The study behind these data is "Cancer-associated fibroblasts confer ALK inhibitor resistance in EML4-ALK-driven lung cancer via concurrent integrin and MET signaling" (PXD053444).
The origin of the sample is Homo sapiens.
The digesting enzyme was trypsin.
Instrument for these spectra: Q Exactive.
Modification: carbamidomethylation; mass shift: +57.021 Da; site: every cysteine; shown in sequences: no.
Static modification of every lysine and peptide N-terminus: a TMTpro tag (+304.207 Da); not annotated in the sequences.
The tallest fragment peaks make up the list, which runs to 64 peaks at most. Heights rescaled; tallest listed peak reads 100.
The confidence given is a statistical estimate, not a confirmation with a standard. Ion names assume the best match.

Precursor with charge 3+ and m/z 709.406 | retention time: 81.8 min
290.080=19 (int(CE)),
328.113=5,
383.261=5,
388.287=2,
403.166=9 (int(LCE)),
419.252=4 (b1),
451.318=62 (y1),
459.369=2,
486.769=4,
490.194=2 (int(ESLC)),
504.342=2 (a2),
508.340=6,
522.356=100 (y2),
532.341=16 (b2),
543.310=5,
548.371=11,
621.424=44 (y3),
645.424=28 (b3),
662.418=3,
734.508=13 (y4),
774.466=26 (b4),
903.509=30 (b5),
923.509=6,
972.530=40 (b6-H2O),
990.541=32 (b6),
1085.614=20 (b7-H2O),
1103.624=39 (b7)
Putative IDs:
1. NILEESLCELVAK (99%)
Modified residues: only the fixed ones | Calculated mass: 2125.1950 Da | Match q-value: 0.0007 | Source protein: DNA-dependent protein kinase catalytic subunit (PRKDC, P78527) | Position in protein: 2335-2347 | Taxon: Homo sapiens | Measured neutral mass: 2125.196 Da